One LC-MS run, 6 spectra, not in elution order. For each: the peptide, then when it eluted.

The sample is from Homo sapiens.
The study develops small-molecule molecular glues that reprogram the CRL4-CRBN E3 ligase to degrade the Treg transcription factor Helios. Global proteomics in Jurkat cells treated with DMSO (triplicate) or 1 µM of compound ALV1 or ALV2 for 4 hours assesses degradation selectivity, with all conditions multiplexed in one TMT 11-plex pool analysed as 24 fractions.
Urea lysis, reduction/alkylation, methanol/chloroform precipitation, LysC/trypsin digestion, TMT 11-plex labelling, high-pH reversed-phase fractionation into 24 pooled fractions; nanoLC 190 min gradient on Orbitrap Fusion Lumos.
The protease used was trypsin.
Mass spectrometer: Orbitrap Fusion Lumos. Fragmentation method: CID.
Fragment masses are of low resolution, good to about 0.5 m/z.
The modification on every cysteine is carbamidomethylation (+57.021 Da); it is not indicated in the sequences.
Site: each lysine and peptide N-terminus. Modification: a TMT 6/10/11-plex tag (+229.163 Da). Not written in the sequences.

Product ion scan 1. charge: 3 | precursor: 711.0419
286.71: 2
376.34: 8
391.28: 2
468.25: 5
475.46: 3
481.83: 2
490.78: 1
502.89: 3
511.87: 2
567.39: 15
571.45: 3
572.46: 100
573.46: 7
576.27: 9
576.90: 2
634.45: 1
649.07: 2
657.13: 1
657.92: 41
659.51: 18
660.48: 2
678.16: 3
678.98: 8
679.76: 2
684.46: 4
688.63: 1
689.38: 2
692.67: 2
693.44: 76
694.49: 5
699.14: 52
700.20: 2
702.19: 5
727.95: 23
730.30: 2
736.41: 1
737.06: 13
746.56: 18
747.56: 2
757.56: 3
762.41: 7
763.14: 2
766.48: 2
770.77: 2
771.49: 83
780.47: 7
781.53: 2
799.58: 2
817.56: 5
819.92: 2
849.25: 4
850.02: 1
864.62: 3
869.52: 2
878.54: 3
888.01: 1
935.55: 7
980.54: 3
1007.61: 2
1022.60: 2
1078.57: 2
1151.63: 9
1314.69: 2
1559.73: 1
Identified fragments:
y1+ +K	376.34
y2+ +V	475.46
y3+ +P	572.46
y3++	286.71
y4+ +S	659.51
y5+ +S	746.56
y6+ +A	817.56
y7+ +Y	980.54
b4+	736.41
b5+ +Q	864.62
b6+ +A	935.55
b7+ +S	1022.60
b8+ +E	1151.63
b8++	576.27
b9+ +Y	1314.69
b9++	657.92
b10++ +A	693.44
b11++ +S	737.06
y7-H2O++	481.83
b7-H2O++	502.89
b8-H2O++	567.39
b10-H2O++	684.46
b11-H2O++	727.95
y4+ isotope	660.48
y5+ isotope	747.56
Top candidate: QQSYQASEYASSPVK
Estimated confidence: firm
RT (min): 54.5

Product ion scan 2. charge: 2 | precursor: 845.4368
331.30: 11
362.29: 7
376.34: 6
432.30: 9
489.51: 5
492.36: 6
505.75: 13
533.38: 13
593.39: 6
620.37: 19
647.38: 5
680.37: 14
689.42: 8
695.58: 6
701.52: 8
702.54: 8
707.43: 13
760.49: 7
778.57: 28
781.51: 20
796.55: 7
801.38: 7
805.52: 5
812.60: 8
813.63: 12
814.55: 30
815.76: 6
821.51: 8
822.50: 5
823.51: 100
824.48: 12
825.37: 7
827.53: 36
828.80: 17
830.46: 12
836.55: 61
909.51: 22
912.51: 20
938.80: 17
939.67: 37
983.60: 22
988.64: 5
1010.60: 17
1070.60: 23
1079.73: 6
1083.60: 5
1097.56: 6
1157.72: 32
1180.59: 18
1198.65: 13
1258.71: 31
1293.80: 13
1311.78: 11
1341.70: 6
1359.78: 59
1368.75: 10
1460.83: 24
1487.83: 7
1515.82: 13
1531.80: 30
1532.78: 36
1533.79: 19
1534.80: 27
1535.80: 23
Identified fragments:
y4+	492.36
y5+ +T	593.39
y6+ +S	680.37
y7+ +T	781.51
y8+ +M	912.51
y9+ +A	983.60
y10+ +S	1070.60
y11+ +S	1157.72
y12+ +T	1258.71
y13+ +T	1359.78
b1+ +T	331.30
b2+ +T	432.30
b3+ +T	533.38
b4+ +S	620.37
b5+ +S	707.43
b6+ +A	778.57
b7+ +M	909.51
b8+ +T	1010.60
b9+ +S	1097.56
b10+ +T	1198.65
b11+ +I	1311.78
b12+ +G	1368.75
b13+ +F	1515.82
y3-NH3+	362.29
y13-H2O+	1341.70
b5-H2O+	689.42
b6-H2O+	760.49
b9-H2O+	1079.73
b10-H2O+	1180.59
b11-H2O+	1293.80
a13+	1487.83
p-H2O++	836.55
Top candidate: TTTSSAMTSTIGFR
Estimated confidence: firm
RT (min): 76.6

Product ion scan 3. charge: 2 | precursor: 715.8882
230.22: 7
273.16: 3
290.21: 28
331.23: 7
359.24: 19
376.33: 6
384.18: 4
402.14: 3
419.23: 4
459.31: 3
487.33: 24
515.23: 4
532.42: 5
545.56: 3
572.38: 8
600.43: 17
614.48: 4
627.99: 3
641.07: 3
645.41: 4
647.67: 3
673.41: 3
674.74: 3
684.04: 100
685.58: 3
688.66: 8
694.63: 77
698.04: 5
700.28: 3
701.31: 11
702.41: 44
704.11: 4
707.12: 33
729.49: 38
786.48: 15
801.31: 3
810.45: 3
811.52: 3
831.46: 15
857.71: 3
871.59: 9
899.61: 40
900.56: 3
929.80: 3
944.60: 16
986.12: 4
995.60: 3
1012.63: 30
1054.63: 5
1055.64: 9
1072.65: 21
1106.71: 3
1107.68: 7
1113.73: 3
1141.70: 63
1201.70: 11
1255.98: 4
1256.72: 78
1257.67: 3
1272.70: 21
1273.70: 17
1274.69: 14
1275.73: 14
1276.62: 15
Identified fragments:
y2+ +DR	290.21
y3+ +E	419.23
y4+ +I	532.42
y5+ +L	645.41
y6+ +G	702.41
y7+ +E	831.46
y8+ +I	944.60
y9+ +Q	1072.65
b1+ +E	359.24
b2+ +Q	487.33
b3+ +I	600.43
b4+ +E	729.49
b5+ +G	786.48
b6+ +L	899.61
b7+ +I	1012.63
b8+ +E	1141.70
b9+ +D	1256.72
y2-NH3+	273.16
y3-NH3+	402.14
y4-NH3+	515.23
y9-H2O+	1054.63
y9-NH3+	1055.64
b7-NH3+	995.60
a1+	331.23
a2+	459.31
a3+	572.38
a6+	871.59
a8+	1113.73
p-H2O++	707.12
b6+ isotope	900.56
b9+ isotope	1257.67
Top candidate: EQIEGLIEDR
Estimated confidence: firm
RT (min): 89.2

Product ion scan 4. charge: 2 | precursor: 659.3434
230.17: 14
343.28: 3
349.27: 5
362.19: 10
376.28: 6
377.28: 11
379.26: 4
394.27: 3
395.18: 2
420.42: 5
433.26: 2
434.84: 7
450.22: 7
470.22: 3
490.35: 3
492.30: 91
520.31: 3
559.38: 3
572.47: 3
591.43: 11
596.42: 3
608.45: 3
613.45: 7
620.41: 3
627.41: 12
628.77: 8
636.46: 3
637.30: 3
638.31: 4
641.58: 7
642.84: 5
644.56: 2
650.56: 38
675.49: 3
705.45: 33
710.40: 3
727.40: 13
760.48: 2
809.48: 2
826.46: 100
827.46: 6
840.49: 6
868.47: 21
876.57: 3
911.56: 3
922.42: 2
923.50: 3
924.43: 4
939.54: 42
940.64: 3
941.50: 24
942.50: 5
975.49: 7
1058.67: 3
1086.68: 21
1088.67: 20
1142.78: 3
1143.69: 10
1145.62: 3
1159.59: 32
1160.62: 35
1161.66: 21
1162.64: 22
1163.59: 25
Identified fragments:
y3+ +FGR	379.26
y4+ +A	450.22
y5+ +Y	613.45
y6+ +N	727.40
y7+ +V	826.46
y8+ +D	941.50
b1+ +F	377.28
b2+ +D	492.30
b3+ +V	591.43
b4+ +N	705.45
b5+ +Y	868.47
b6+ +A	939.54
b7+ +F	1086.68
b8+ +G	1143.69
y3-NH3+	362.19
y4-NH3+	433.26
y5-NH3+	596.42
y6-NH3+	710.40
y7-NH3+	809.48
y8-H2O+	923.50
y8-NH3+	924.43
b6-NH3+	922.42
a1+	349.27
a5+	840.49
a6+	911.56
p-H2O++	650.56
y7+ isotope	827.46
b6+ isotope	940.64
y8+ isotope	942.50
Top candidate: FDVNYAFGR
Estimated confidence: firm
RT (min): 118.8

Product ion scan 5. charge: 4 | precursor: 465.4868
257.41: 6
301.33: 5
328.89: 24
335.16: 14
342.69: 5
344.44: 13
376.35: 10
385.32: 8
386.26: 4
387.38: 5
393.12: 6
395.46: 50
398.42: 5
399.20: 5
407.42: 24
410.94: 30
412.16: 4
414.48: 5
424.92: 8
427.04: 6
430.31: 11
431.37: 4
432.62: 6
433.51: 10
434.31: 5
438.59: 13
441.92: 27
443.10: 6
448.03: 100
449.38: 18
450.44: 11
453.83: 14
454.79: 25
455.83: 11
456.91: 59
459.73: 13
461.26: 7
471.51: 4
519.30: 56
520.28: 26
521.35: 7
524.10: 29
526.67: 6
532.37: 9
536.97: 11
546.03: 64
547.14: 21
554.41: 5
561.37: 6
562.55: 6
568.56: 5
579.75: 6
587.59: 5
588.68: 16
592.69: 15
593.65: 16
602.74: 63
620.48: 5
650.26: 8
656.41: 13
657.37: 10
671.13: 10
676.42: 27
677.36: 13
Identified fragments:
y2+ +CR	335.16
y4+ +AL	519.30
y5+ +H	656.41
y5++	328.89
y6++ +I	385.32
y9+++ +HNY	395.46
b2+ +IS	430.31
b3+ +M	561.37
b4+ +D	676.42
b5++ +H	407.42
b7++ +NY	546.03
b8++ +I	602.74
b9++ +H	671.13
b7-H2O++	536.97
b2+ isotope	431.37
y4+ isotope	520.28
b4+ isotope	677.36
Top candidate: ISMDHNYIHALCR
Estimated confidence: firm
RT (min): 69.0

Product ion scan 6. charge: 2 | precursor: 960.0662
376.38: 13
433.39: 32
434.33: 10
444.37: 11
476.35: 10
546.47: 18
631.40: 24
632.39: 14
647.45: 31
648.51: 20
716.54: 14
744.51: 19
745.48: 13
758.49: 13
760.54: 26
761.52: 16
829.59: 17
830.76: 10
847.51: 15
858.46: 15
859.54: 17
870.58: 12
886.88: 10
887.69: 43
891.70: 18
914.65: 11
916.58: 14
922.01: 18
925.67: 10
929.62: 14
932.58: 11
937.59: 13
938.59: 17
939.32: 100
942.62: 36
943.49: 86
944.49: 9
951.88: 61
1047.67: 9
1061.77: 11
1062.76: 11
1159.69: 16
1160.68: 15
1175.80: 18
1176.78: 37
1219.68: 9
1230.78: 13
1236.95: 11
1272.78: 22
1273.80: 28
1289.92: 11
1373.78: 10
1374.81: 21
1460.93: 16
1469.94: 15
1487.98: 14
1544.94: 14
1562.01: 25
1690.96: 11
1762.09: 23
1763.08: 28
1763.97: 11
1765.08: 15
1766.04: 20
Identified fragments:
y1+ +K	376.38
y2+ +G	433.39
y3+ +L	546.47
y4+ +T	647.45
y5+ +L	760.54
y8+ +TSL	1061.77
y9+ +N	1175.80
b4+	631.40
b5+ +I	744.51
b6+ +N	858.46
b9+ +TSL	1159.69
b10+ +L	1272.78
b11+ +T	1373.78
b12-NH3+	1469.94
a5+	716.54
b7-NH3+ or y7-H2O+	942.62
y2+ isotope	434.33
y5+ isotope	761.52
b9+ isotope	1160.68
Top candidate: ETGNINTSLLTLGK
Estimated confidence: firm
RT (min): 152.0